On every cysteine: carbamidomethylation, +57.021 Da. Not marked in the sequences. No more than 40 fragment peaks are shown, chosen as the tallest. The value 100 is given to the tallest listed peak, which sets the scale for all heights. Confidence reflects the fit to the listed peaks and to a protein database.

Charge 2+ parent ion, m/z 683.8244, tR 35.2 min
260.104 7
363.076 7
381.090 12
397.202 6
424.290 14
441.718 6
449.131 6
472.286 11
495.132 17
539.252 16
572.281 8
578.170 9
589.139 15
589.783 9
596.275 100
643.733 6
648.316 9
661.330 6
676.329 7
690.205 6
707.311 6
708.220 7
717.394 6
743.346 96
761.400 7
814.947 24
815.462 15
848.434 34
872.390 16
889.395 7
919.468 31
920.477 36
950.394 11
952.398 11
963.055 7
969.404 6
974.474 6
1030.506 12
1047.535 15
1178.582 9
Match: STMQASLDLGTDK
Est. probability: 99%
Mods: none | Molecular formula: C55H95N15O23S | Calculated monoisotopic mass: 1365.6446 Da | Error: -7.6 ppm | Intensity explained: 25% | Bonds covered: 6 of 12 | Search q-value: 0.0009 | Protein match: ATP-dependent RNA helicase DDX1 (DDX1, Q92499) | Residues: 150-162 | Precursor neutral mass: 1365.634 Da | Cleavage: one end was not made by the enzyme
Assignments: 920.477: y9 M+1, 848.434: y8, 919.468: y9, 1047.535: y10, 1030.506: y10-NH3, 648.316: y6, 1178.582: y11, 589.783: y11²⁺, 761.400: y7

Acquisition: The sample under study is from Homo sapiens. Proteins were digested with trypsin. The mass spectrometer was autoflex.